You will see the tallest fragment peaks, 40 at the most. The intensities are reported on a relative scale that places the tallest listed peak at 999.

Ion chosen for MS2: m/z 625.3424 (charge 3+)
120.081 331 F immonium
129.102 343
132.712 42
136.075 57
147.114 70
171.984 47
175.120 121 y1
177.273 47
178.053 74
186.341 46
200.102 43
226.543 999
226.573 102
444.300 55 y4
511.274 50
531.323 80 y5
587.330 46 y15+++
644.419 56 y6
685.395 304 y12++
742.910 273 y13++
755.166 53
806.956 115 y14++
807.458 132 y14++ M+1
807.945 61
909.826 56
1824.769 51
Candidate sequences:
- GGFKDTRPEELLSGVLR 0.65
- GGFKDTRPEEILSGVLR 0.20
The I/L forms fit the peaks equally well.

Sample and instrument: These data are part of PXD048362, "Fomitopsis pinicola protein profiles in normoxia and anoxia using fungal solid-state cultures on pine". The sample is from Fomitopsis pinicola. Shotgun proteomics compared the brown-rot fungus Fomitopsis pinicola grown in solid-state culture on pine wood under normoxia (air) and anoxia (nitrogen). The aim was to characterise the molecular changes, including wood-degrading enzymes, induced by each atmosphere. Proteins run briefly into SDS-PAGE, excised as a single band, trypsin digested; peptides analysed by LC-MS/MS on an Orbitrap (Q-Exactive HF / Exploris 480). Protease used: trypsin. Instrument: Orbitrap Exploris 480.